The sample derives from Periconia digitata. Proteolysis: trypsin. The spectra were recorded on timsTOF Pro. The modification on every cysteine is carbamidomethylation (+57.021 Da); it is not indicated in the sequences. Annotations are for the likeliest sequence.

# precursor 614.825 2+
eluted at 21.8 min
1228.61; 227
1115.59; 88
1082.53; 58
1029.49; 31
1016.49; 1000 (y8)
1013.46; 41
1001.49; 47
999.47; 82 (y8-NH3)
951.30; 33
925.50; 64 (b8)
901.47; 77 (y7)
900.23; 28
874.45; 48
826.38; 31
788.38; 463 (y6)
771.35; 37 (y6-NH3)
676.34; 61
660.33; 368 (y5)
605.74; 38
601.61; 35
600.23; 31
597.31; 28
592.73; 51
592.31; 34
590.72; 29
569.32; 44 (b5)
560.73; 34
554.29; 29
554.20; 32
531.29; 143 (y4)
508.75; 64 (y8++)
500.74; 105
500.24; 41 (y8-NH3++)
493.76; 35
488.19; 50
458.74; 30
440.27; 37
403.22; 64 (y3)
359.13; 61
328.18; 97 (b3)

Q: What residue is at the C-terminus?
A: Arginine (R)

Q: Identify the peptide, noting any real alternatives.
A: LVDLQEQVER
Confidence in the match: almost certain

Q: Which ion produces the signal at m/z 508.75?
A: m/z 508.75 corresponds to y8++, i.e. the last 8 residues (DLQEQVER), charge 2+.